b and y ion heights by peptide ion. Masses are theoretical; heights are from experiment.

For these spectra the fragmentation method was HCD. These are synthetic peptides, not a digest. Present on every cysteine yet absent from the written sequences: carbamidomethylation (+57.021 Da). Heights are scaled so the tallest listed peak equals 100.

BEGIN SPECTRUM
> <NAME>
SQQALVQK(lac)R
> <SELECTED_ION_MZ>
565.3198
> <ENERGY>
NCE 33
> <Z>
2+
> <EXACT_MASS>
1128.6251
       M/Z         RA Annotation
   175.119         21         y1
   216.098         52         b2
   301.685          1      y4 2+
   344.156         21         b3
   358.227          1      y5 2+
   375.235         13         y2
   415.194         15         b4
   457.775          1      y7 2+
   503.294         50         y3
   528.278          5         b5
   602.362         70         y4
   627.346          1         b6
   715.446         72         y5
   786.483         90         y6
   914.542        100         y7
   955.521          2         b8
END SPECTRUM

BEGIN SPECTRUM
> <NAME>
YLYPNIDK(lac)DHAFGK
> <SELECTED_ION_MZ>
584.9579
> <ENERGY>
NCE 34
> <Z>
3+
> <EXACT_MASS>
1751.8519
       M/Z         RA Annotation
   147.113         39         y1
   204.134         20         y2
   277.155         62         b2
   351.203         26         y3
   422.240         13         y4
   440.218         11         b3
   559.299         27         y5
   657.328        100     y11 2+
   674.326          9         y6
   738.859         14     y12 2+
   874.442         20         y7
   989.469         33         y8
  1102.553         16         y9
  1216.596         21        y10
END SPECTRUM

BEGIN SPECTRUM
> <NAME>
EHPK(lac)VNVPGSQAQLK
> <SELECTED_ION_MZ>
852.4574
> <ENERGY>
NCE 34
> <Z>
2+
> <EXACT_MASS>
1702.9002
       M/Z         RA Annotation
   147.113          9         y1
   260.197          8         y2
   267.109         49         b2
   364.162          4         b3
   388.255          5         y3
   459.293          9         y4
   564.278          6         b4
   663.346          5         b5
   674.383          3         y6
   719.407         23     y13 2+
   731.405          4         y7
   777.389          6         b6
   828.457        100         y8
   876.457         19         b7
   927.526         12         y9
  1041.569         26        y10
  1140.637         23        y11
  1316.659          3        b12
  1340.753          5        y12
  1437.806         28        y13
END SPECTRUM

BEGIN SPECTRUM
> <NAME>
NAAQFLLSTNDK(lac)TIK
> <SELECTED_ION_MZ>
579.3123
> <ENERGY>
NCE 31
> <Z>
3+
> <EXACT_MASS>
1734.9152
       M/Z         RA Annotation
   147.113        100         y1
   186.087         69         b2
   260.197         28         y2
   361.245         32         y3
   385.183         39         b4
   446.243         49      y7 2+
   489.759          4      y8 2+
   532.251         63         b5
   561.361         17         y4
   645.336         30         b6
   676.377         27     y11 2+
   676.388         27         y5
   740.406          6     y12 2+
   790.430         37         y6
   795.412          6     b14 2+
   845.452          2         b8
   891.478         35         y7
   978.510         70         y8
  1060.542         13        b10
  1091.594         48         y9
  1351.747          2        y11
END SPECTRUM

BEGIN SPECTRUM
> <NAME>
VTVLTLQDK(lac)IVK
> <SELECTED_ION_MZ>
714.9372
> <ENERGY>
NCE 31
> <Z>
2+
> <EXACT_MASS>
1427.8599
       M/Z         RA Annotation
   147.113         28         y1
   201.123         79         b2
   246.181         18         y2
   300.192         28         b3
   359.265          8         y3
   401.737          1      y6 2+
   413.276         13         b4
   458.279          2      y7 2+
   508.803          2      y8 2+
   514.324          5         b5
   559.381         14         y4
   565.345          8      y9 2+
   627.408          3         b6
   674.408         26         y5
   755.466          1         b7
   802.467         47         y6
   870.493          8         b8
   915.551         60         y7
  1016.599        100         y8
  1129.683         51         y9
  1183.693          2        b10
  1228.751         18        y10
  1329.799          5        y11
END SPECTRUM

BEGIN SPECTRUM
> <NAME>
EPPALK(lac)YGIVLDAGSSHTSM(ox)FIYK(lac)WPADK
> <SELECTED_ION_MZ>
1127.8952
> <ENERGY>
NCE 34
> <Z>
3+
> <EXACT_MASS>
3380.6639
       M/Z         RA Annotation
   147.113        100         y1
   262.140         45         y2
   333.177         68         y3
   395.193         27         b4
   616.309         40         y5
  1227.604         66     y21 2+
  1383.688         46     b24 2+
END SPECTRUM

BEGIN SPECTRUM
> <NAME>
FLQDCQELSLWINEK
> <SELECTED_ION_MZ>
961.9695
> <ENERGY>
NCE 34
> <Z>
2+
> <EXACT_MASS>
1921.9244
       M/Z         RA Annotation
   147.113         43         y1
   261.160         40         b2
   276.155         20         y2
   389.218         13         b3
   390.198        100         y3
   503.282         74         y4
   504.245         14         b4
   689.362         84         y5
   802.446         20         y6
   889.478         63         y7
  1002.562         24         y8
  1131.604         22         y9
  1259.663         10        y10
  1419.694          6        y11
  1534.721         16        y12
END SPECTRUM

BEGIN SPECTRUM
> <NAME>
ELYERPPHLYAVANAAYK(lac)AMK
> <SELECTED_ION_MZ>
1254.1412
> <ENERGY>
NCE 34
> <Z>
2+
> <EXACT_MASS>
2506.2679
       M/Z         RA Annotation
   147.113         39         y1
   243.134         12         b2
   278.153         35         y2
   349.190         73         y3
   549.307         71         y4
   649.830         42     b10 2+
   685.349        100     b11 2+
   691.341         78         b5
   712.370         43         y5
   734.883         39     b12 2+
   770.401         18     b13 2+
   783.407         23         y6
   827.423         68     b14 2+
   854.444         36         y7
   862.941         93     b15 2+
   898.460         75     b16 2+
   968.487         14         y8
   979.992         17     b17 2+
  1022.505         23         b8
  1039.524         25         y9
  1080.050         36     b18 2+
  1115.568         40     b19 2+
  1135.589         20         b9
  1138.593         11        y10
  1298.653         28        b10
  1369.690         15        b11
  1468.758         41        b12
  1485.777         10        y13
  1539.795         27        b13
  1653.838         24        b14
  1724.875         14        b15
  1795.913         30        b16
  1816.941         15        y16
  1958.976         25        b17
END SPECTRUM

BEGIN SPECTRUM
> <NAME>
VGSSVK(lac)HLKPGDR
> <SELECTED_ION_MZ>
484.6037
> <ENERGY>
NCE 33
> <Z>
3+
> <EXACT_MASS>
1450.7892
       M/Z         RA Annotation
   157.097         21         b2
   175.119         37         y1
   222.614          6      y4 2+
   244.129          3         b3
   286.661          2      y5 2+
   290.146          2         y2
   331.161          3         b4
   347.167          5         y3
   411.733         17      y7 2+
   444.220         83         y4
   511.791         33      y8 2+
   561.325         15      y9 2+
   572.315         36         y5
   604.841         23     y10 2+
   648.357         37     y11 2+
   676.868        100     y12 2+
   685.399         36         y6
   822.458         45         y7
  1022.574         15         y8
  1121.643          3         y9
END SPECTRUM

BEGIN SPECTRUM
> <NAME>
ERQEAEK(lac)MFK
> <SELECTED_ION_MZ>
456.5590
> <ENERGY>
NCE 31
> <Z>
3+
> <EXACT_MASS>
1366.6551
       M/Z         RA Annotation
   147.113         77         y1
   207.608          1      b3 2+
   272.130         17      b4 2+
   286.151         20         b2
   294.181         54         y2
   307.648          3      b5 2+
   313.173          9      y4 2+
   372.170          3      b6 2+
   413.212          7      y6 2+
   414.210         19         b3
   425.222         59         y3
   472.228          3      b7 2+
   543.252        100         b4
   611.282          5      b9 2+
   614.289         27         b5
   619.814          2      y9 2+
   625.338         56         y4
   743.332         15         b6
   754.380         40         y5
   825.417         13         y6
   943.448          8         b7
   954.460          1         y7
  1074.488          1         b8
END SPECTRUM

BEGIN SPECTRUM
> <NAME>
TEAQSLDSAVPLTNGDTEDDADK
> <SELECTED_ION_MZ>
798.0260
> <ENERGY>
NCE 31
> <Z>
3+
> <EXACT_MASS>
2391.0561
       M/Z         RA Annotation
   147.113         25         y1
   231.098         40         b2
   262.140         17         y2
   302.135         25         b3
   333.177         24         y3
   397.164         12      y7 2+
   430.193         27         b4
   448.204         21         y4
   483.188          3      y9 2+
   517.225         13         b5
   563.231         20         y5
   590.734          8     y11 2+
   630.309         11         b6
   692.273          6         y6
   695.802        100     y13 2+
   745.336         17         b7
   780.855          3     y15 2+
   793.321         27         y7
   832.368         11         b8
   881.884          1     y17 2+
   903.405         21         b9
   908.348         16         y8
   938.426         40     y18 2+
   965.369         44         y9
  1002.474         13        b10
  1079.412         26        y10
  1081.490         19     y21 2+
  1099.527          1        b11
  1180.460         50        y11
  1212.611          1        b12
  1293.544         18        y12
  1390.597         43        y13
END SPECTRUM

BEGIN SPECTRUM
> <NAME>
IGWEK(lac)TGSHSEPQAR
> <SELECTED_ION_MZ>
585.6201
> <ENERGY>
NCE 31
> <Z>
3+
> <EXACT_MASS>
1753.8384
       M/Z         RA Annotation
   171.113         29         b2
   175.119         25         y1
   236.137          3      y4 2+
   246.156          5         y2
   344.175          1      y6 2+
   357.192         13         b3
   394.203          3      b6 2+
   412.704         11      y7 2+
   456.220          6      y8 2+
   466.230          2      b8 2+
   471.267         56         y4
   484.731         16      y9 2+
   486.235          8         b4
   534.759          2      b9 2+
   535.255         39     y10 2+
   578.275          1     b10 2+
   600.310         16         y5
   635.313         57     y11 2+
   686.351          4         b5
   687.342         42         y6
   691.323         30     b12 2+
   699.834         72     y12 2+
   755.352          1     b13 2+
   792.874         21     y13 2+
   821.384        100     y14 2+
   824.401         14         y7
   911.433          9         y8
   931.452          1         b8
   968.454         25         y9
  1068.511          1         b9
  1069.502         33        y10
  1269.618          6        y11
  1381.638          2        b12
  1398.661          3        y12
END SPECTRUM

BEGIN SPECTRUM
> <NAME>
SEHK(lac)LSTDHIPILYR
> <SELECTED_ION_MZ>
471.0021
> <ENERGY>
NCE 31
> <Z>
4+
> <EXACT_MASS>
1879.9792
       M/Z         RA Annotation
   169.595          2      y2 2+
   175.119         44         y1
   217.082          2         b2
   324.154          3      b8 3+
   331.205         42      y5 2+
   338.182         45         y2
   354.141         14         b3
   369.840          9      b9 3+
   377.690          3      b6 2+
   451.266         85         y3
   456.277          3      y7 2+
   554.257         83         b4
   564.314          1      y9 2+
   564.350          7         y4
   607.830          5     y10 2+
   610.799         26     b10 2+
   659.325         12     b11 2+
   661.403        100         y5
   664.372          1     y11 2+
   667.341         24         b5
   754.373         13         b6
   764.430          1     y12 2+
   774.487          4         y6
   855.421          1         b7
   911.546          2         y7
   970.448         22         b8
  1107.506          7         b9
END SPECTRUM

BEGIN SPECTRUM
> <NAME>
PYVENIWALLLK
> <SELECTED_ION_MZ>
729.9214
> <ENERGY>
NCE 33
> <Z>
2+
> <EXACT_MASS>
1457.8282
       M/Z         RA Annotation
   147.113         17         y1
   260.197         21         y2
   261.123        100         b2
   360.192         22         b3
   373.281         18         y3
   486.365         15         y4
   489.234         15         b4
   557.402         10         y5
   603.277         10         b5
   716.361         12         b6
   743.481         27         y6
   856.565         10         y7
   970.608         13         y8
   973.478         16         b8
  1086.562          3         b9
  1099.651         36         y9
  1198.719         37        y10
  1361.783         19        y11
END SPECTRUM